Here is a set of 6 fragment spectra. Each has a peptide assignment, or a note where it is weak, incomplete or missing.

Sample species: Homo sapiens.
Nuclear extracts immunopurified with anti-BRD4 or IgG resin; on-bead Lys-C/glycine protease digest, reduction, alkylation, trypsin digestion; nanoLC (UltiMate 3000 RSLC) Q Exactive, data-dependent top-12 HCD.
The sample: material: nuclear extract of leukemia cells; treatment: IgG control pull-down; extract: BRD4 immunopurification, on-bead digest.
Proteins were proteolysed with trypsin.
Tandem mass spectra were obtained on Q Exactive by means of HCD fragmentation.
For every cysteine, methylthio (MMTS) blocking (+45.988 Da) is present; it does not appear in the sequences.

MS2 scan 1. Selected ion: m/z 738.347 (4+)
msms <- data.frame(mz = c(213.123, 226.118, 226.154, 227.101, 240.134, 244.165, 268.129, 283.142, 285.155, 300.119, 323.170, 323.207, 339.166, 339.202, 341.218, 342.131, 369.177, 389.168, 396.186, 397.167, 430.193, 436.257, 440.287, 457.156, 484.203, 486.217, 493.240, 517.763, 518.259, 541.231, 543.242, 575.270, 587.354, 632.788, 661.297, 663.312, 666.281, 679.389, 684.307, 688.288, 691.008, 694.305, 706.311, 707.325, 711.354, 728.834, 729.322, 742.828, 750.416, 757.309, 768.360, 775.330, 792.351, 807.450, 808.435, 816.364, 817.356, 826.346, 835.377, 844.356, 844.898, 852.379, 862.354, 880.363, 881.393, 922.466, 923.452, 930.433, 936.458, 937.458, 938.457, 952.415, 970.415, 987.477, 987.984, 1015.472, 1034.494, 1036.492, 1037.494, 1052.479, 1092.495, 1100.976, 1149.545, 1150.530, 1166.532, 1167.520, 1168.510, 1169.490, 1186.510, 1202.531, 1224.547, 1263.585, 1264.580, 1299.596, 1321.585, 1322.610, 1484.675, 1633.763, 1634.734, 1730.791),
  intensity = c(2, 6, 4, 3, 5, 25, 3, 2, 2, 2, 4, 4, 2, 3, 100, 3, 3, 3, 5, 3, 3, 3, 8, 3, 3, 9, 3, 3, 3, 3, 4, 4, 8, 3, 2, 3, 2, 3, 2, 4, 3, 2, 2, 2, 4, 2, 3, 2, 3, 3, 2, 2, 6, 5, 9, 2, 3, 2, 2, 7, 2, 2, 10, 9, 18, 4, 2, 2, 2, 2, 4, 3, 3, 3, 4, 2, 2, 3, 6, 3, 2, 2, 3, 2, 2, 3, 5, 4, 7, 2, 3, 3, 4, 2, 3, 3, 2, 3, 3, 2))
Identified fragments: {"244.165": "y2", "341.218": "y3", "440.287": "y4", "587.354": "y5", "750.416": "y6", "922.466": "y8", "1037.494": "y9", "1166.532": "y10", "1263.585": "y11", "987.477": "y17^2", "691.008": "y18^3", "706.311": "b6", "397.167": "b7^2", "880.363": "b8", "1202.531": "b11", "1100.976": "b20^2", "226.154": "y2-H2O", "323.207": "y3-H2O", "930.433": "y16-NH3^2", "240.134": "b2-H2O", "369.177": "b3-H2O", "484.203": "b4-H2O", "541.231": "b5-H2O", "688.288": "b6-H2O", "775.330": "b7-H2O", "862.354": "b8-H2O", "835.377": "b15-H2O^2", "226.118": "int. PQ", "227.101": "int. EP", "323.170": "int. PPQ", "339.202": "int. PQI", "342.131": "int. DEP", "430.193": "int. KEN(+0.98)G", "436.257": "int. PPQI", "457.156": "int. PEDD", "987.984": "y17^2 M+1", "1264.580": "y11 M+1"}
Top hit: EKEN(+0.98)GFSSPPQIKDEPEDDGYFVPPK
Match confidence: secure, 99%
Alternatives: -
Mods: deamidation on N4
Matched intensity: 55%
Neutral mass: 2949.359 Da
Residues whose order the peaks leave open: E1-F6, P10-Q11, I12-E15, D19-G20, P25-K26

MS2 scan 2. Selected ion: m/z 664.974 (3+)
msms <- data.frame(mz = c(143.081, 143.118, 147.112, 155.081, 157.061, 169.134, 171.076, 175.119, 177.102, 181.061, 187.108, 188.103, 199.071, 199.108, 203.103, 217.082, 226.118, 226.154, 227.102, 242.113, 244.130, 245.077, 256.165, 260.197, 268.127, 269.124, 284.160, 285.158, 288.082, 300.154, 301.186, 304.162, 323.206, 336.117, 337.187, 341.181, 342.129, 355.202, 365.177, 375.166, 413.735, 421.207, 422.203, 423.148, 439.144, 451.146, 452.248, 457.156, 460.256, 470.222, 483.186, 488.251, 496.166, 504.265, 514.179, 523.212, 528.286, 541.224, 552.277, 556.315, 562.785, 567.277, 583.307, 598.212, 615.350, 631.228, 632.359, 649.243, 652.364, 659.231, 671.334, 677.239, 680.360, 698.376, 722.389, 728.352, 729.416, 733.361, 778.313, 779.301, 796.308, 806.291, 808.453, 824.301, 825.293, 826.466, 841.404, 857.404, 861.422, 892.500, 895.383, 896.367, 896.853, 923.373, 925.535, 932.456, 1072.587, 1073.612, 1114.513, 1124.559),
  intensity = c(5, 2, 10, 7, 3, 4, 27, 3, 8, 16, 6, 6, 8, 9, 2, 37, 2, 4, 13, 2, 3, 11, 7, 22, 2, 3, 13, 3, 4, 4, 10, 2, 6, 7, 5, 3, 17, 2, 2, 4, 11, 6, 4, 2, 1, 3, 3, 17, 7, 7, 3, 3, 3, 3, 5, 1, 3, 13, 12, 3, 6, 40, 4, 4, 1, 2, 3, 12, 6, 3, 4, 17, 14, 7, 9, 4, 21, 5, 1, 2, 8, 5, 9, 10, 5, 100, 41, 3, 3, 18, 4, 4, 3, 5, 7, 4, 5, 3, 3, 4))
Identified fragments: {"147.112": "y1", "260.197": "y2", "504.265": "y4", "632.359": "y5", "729.416": "y6", "826.466": "y7", "413.735": "y7^2", "925.535": "y8", "245.077": "b2", "342.129": "b3", "808.453": "y7-H2O", "528.286": "y9-NH3^2", "217.082": "a2", "288.082": "int. DDG", "323.206": "int. PPK", "336.117": "int. DGY", "451.146": "int. DDGY", "452.248": "int. PPKE", "457.156": "int. PEDD", "470.222": "int. PKED", "483.186": "int. DGYF", "514.179": "int. PEDDG", "567.277": "int. PPKED", "583.307": "int. PKEDI", "677.239": "int. PEDDGY", "680.360": "int. PPKEDI"}
Top hit: DEPEDDGYFVPPKEDIK
Match confidence: secure, 99%
Alternatives: -
Mods: none
Matched intensity: 47%
Neutral mass: 1991.900 Da
Residues whose order the peaks leave open: D1-E2, E4-F9, E14-D15

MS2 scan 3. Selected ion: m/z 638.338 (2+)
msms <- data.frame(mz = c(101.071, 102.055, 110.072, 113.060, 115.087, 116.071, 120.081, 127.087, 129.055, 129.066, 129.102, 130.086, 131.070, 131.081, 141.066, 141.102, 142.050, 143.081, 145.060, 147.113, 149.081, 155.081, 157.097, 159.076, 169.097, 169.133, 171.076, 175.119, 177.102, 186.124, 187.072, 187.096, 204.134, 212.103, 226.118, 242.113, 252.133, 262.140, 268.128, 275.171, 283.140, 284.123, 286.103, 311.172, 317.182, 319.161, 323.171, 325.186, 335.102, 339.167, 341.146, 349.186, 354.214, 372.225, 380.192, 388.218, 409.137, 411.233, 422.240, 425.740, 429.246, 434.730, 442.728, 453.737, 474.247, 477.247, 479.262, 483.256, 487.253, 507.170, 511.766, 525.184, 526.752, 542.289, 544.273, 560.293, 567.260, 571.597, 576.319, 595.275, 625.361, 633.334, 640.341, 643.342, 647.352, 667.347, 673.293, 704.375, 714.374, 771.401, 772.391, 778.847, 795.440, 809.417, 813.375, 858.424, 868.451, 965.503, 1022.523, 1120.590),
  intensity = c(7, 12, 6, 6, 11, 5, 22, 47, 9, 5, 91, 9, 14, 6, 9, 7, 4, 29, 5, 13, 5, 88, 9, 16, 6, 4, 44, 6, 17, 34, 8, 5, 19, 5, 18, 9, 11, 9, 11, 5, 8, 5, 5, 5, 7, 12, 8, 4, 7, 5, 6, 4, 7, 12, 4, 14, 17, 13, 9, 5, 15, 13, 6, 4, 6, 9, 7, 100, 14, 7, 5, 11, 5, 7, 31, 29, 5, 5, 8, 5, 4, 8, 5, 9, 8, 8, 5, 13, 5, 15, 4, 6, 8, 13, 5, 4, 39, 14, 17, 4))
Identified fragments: {"262.140": "y2", "319.161": "y3", "487.253": "y5", "544.273": "y6", "643.342": "y7", "714.374": "y8", "771.401": "y9", "868.451": "y10", "434.730": "y10^2", "965.503": "y11", "483.256": "y11^2", "1022.523": "y12", "511.766": "y12^2", "560.293": "y13^2", "157.097": "b2", "311.172": "b4", "633.334": "b8", "474.247": "y11-H2O^2", "129.102": "a2", "226.118": "int. PGA", "252.133": "int. PGP", "283.140": "int. GPAG", "323.171": "int. PPGA", "325.186": "int. PGAV", "349.186": "int. PGPP", "354.214": "int. PAGK", "422.240": "int. PPGAV", "477.247": "int. PGPPGA", "479.262": "int. PPGAVG"}
Top hit: GVPGPPGAVGPAGKD
Match confidence: secure, 99%
Alternatives: -
Mods: none
Matched intensity: 40%
Neutral mass: 1274.661 Da
Residues whose order the peaks leave open: G1-V2, P11-A12, K14-D15

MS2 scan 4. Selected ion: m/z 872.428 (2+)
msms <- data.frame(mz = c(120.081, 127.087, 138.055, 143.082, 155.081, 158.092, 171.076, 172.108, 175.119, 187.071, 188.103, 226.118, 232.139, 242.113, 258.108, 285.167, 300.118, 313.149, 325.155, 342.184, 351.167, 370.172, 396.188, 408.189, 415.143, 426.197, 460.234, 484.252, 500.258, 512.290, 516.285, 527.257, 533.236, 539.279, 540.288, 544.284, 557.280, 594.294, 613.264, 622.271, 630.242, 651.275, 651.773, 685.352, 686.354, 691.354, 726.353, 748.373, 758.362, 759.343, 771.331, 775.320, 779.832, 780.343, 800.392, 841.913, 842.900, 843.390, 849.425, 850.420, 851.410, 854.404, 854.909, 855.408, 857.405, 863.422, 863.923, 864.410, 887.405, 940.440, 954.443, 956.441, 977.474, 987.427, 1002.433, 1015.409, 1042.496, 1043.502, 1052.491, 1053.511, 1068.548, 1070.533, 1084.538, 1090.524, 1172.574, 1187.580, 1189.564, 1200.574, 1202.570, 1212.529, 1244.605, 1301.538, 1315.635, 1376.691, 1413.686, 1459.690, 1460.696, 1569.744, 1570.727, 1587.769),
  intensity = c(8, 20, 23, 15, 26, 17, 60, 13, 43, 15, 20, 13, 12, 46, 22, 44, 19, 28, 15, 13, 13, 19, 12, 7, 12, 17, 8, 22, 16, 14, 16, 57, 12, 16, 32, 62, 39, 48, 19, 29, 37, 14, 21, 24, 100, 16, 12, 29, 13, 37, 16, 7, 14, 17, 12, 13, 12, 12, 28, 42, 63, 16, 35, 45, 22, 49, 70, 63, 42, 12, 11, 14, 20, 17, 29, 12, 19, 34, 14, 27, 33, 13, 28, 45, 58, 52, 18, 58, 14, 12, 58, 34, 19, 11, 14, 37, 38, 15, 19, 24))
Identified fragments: {"175.119": "y1", "232.139": "y2", "544.284": "y6", "691.354": "y7", "748.373": "y8", "849.425": "y9", "977.474": "y11", "1090.524": "y12", "1187.580": "y13", "594.294": "y13^2", "1244.605": "y14", "1315.635": "y15", "1459.690": "y17", "285.167": "b3", "342.184": "b4", "500.258": "b6", "557.280": "b7", "1053.511": "b13", "527.257": "b13^2", "1200.574": "b14", "1569.744": "b19", "158.092": "y1-NH3", "1172.574": "a14", "863.422": "parent-H2O^2", "863.923": "parent-NH3^2", "226.118": "int. AGP", "242.113": "int. P(+15.99)GA", "313.149": "int. SAGP", "370.172": "int. P(+15.99)GAAG", "120.081": "F immonium", "1460.696": "y17 M+1"}
Top hit: GARGSAGPP(+15.99)GATGFP(+15.99)GAAGR
Match confidence: favoured, 70%
Alternatives: -
Neutral mass: 1742.841 Da

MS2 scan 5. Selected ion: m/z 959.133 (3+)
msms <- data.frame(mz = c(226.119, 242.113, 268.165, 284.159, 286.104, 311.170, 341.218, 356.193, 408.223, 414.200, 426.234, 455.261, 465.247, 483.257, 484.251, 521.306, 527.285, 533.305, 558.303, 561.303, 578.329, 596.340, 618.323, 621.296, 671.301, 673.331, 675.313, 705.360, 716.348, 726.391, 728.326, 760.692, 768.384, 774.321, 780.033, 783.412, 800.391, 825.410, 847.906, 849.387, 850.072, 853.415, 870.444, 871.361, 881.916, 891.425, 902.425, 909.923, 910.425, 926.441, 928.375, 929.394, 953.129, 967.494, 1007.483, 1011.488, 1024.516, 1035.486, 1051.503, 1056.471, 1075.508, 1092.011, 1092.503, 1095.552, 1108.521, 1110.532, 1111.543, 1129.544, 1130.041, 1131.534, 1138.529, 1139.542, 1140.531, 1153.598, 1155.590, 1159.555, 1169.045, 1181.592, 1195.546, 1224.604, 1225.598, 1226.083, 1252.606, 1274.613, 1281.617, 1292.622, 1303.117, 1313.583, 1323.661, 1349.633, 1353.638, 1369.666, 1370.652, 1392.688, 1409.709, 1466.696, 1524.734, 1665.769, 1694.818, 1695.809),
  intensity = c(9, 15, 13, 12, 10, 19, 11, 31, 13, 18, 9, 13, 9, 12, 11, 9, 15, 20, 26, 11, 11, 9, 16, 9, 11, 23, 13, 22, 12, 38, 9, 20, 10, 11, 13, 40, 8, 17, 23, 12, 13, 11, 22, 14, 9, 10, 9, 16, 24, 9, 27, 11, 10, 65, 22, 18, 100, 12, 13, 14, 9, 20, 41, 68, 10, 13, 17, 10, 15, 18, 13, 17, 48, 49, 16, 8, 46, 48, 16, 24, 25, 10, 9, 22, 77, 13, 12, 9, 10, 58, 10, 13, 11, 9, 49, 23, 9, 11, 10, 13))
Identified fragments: nothing assigned
Top hit: unknown
Neutral mass: 2874.377 Da

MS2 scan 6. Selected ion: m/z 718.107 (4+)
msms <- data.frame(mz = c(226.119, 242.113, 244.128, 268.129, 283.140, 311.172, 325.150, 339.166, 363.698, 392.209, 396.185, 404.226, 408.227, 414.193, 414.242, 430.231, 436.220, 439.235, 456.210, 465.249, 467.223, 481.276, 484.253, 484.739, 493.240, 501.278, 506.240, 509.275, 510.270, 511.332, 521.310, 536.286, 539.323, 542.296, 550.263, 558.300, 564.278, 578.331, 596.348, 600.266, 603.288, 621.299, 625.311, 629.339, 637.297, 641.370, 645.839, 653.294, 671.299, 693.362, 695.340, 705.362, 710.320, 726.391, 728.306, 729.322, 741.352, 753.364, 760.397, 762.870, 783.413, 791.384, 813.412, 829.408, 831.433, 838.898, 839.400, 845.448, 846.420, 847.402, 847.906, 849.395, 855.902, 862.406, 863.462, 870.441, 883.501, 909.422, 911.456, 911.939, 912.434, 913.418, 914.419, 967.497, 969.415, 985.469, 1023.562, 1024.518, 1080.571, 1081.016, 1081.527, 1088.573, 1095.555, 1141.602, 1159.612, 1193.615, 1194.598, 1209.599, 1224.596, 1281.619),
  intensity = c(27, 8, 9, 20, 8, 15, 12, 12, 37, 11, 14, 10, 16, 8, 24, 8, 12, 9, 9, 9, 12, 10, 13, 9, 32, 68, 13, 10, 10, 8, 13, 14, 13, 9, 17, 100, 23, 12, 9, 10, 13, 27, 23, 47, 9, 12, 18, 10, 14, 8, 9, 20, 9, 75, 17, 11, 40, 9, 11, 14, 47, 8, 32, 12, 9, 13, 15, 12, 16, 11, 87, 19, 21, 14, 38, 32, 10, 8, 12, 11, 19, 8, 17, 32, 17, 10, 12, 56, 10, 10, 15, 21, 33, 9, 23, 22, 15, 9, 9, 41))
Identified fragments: {"404.226": "y4", "501.278": "y5", "558.300": "y6", "629.339": "y7", "726.391": "y8", "363.698": "y8^2", "783.413": "y9", "392.209": "y9^2", "870.441": "y10", "967.497": "y11", "484.253": "y11^2", "1024.518": "y12", "855.902": "y19^2", "539.323": "b6", "863.462": "b10", "1088.573": "b13", "1159.612": "b14", "847.402": "y19-NH3^2", "311.172": "b4-H2O", "408.227": "b5-H2O", "521.310": "b6-H2O", "578.331": "b7-H2O", "845.448": "b10-H2O", "1141.602": "b14-H2O", "1224.596": "b29-H2O^2", "226.119": "int. GPA", "242.113": "int. GAP(+15.99)", "244.128": "int. DK", "268.129": "int. GPP(+15.99)", "283.140": "int. GPAG", "325.150": "int. GPP(+15.99)G", "339.166": "int. P(+15.99)GPA", "396.185": "int. P(+15.99)GPAG", "436.220": "int. PP(+15.99)GPA", "467.223": "int. P(+15.99)GPAGA", "493.240": "int. PP(+15.99)GPAG", "600.266": "int. P(+15.99)GDKGE"}
Top hit: GLTGPIGPP(+15.99)GPAGAP(+15.99)GDKGESGPSGPAGPTGAR
Match confidence: uncertain, 60%
Alternatives: GLTGPIGP(+15.99)PGPAGAP(+15.99)GDKGESGPSGPAGPTGAR - outside chance, 15%
Neutral mass: 2868.399 Da